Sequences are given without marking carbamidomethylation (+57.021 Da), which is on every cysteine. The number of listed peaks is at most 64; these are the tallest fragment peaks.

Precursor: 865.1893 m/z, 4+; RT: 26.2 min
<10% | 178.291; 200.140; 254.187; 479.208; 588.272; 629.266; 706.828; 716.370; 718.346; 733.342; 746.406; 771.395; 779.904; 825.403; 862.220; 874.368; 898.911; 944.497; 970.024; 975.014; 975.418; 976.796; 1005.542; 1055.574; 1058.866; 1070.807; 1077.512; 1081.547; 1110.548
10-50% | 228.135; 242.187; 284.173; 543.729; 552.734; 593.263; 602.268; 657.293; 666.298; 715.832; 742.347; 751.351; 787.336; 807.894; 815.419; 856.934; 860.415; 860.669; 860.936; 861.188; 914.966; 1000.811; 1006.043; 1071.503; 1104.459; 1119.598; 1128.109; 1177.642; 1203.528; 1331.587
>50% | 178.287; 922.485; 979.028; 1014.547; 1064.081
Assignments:
284.173 y2
825.403 y7
779.904 y13^2
815.419 y14^2
922.485 y16^2
979.028 y17^2
1014.547 y18^2
1064.081 y19^2
1128.109 y20^2
1177.642 y21^2
629.266 b6
787.336 b8
874.368 b9
975.418 b10
1104.459 b11
552.734 b11^2
1203.528 b12
602.268 b12^2
1331.587 b13
666.298 b13^2
715.832 b14^2
751.351 b15^2
807.894 b16^2
914.966 b18^2
1058.866 b30^3
856.934 y15-18^2
970.024 y17-18^2
1005.542 y18-18^2
1055.574 y19-17^2
1119.598 y20-17^2
479.208 b10-18^2
543.729 b11-18^2
593.263 b12-18^2
657.293 b13-18^2
706.828 b14-18^2
742.347 b15-18^2
860.936 parent-17^4
200.140 internal-VQ-28
228.135 internal-VQ
861.188 parent-17^4 13C
1006.043 y18-18^2 13C
Top hit: GRDANDTGSTEVQVALLTAQINHLQGHFAEHK
Reliability: 90%
Alternatives: none
Calculated mass: 3456.7134 Da; Explained intensity: 77%; Cleavages seen: 14 of 31; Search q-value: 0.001; From protein: Small ribosomal subunit protein uS15 (rpsO, Q8X9M2); Protein positions: 16-47; Observed mass: 3456.728 Da; Termini: one end was not made by the enzyme

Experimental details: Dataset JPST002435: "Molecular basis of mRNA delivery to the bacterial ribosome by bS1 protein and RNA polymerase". Sample species: Escherichia coli. Sample conditions: fraction: peptide SEC fraction 6. For digestion, trypsin was used. The mass spectrometer used was Orbitrap Fusion Lumos, with HCD as the fragmentation method.